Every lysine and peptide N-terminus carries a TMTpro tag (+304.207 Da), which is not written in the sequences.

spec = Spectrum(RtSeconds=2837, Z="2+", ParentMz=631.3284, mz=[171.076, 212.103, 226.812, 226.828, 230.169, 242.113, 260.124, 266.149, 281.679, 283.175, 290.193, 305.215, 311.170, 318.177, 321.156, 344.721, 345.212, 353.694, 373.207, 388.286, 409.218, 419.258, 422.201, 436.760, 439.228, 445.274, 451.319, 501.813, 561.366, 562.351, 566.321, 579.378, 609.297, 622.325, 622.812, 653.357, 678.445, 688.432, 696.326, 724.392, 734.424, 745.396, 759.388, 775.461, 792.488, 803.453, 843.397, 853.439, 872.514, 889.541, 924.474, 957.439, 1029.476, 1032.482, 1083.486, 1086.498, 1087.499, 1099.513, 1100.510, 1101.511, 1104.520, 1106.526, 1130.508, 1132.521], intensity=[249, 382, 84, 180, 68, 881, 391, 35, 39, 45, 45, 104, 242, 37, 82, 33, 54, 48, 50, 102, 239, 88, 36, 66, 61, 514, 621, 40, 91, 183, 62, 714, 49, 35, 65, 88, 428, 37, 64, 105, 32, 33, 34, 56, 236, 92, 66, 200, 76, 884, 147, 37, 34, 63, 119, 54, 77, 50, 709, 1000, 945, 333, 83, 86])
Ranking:
* NFSAEAYR | 90%
Mods: only the fixed ones
Share of listed intensity explained: 12%
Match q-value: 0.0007
Precursor neutral mass: 1260.642 Da
Peaks accounted for: {"y3": 409.218, "y5": 609.297, "y6": 696.326, "y7": 843.397, "y7(2+)": 422.201, "b1": 419.258, "b2": 566.321, "b3": 653.357, "b4": 724.392, "b5": 853.439, "b6": 924.474, "y2-17": 321.156, "parent-18(2+)": 622.325, "parent-17(2+)": 622.812, "cleaved tag": 305.215}

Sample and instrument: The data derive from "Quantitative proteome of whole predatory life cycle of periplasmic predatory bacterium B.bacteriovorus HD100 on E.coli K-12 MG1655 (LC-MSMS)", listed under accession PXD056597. The material is from Bdellovibrio bacteriovorus HD100. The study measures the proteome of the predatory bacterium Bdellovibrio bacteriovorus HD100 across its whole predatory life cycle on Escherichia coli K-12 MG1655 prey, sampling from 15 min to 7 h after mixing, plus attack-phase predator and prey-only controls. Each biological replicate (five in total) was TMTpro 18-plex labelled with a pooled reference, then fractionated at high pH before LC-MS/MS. Conditions of this sample: strain: HD100 and K-12 MG1655; material: cell pellet; genotype: wild type; medium: Ca/HEPES buffer. The peptides result from digestion with trypsin. Spectrometer: Orbitrap Fusion Lumos.